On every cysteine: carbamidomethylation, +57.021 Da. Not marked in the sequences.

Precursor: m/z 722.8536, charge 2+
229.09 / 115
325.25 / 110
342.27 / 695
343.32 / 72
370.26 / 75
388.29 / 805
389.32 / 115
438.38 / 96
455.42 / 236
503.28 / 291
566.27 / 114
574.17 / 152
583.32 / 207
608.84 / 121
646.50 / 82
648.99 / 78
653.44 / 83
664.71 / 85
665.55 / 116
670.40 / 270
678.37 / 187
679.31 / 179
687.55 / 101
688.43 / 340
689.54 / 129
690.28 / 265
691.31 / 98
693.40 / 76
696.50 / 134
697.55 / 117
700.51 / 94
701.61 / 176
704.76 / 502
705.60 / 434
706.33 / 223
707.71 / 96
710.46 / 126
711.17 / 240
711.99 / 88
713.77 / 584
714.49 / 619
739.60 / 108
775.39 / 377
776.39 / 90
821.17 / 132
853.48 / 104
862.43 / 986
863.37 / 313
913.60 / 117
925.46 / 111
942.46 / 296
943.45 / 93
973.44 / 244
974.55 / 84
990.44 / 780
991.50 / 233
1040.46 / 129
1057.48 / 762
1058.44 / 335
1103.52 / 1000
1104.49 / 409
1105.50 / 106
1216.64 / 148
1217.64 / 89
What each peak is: 388.29 (y4), 503.28 (y5), 574.17 (y6), 688.43 (y7), 775.39 (y8), 862.43 (y9), 990.44 (y10), 1103.52 (y11), 1216.64 (y12), 608.84 (y12++), 229.09 (b2), 342.27 (b3), 455.42 (b4), 583.32 (b5), 670.40 (b6), 942.46 (b9), 1057.48 (b10), 370.26 (y4-H2O), 973.44 (y10-NH3), 325.25 (b3-NH3), 566.27 (b5-NH3), 653.44 (b6-NH3), 853.48 (b8-H2O), 925.46 (b9-NH3), 1040.46 (b10-NH3), 713.77 (precursor-H2O++), 389.32 (y4 isotope), 689.54 (y7 isotope), 776.39 (y8 isotope), 863.37 (y9 isotope), 943.45 (b9 isotope), 974.55 (y10-NH3 isotope), 991.50 (y10 isotope), 1058.44 (b10 isotope), 1104.49 (y11 isotope), 1217.64 (y12 isotope)
Peptide candidates:
1) NNILQSSNADPSGK (99%)
Molecular formula: C58H97N19O24
Calculated monoisotopic mass: 1443.6954 Da
Neutral mass: 1443.693 Da

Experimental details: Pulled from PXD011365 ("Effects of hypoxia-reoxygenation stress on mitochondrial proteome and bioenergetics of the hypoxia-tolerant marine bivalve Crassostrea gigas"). The sample material stems from Magallana gigas. Experimental condition: material: gill mitochondria; extract: phosphoprotein-enriched mitochondrial proteins. Protein cleavage by trypsin. Fragment m/z values are accurate only to about 0.5.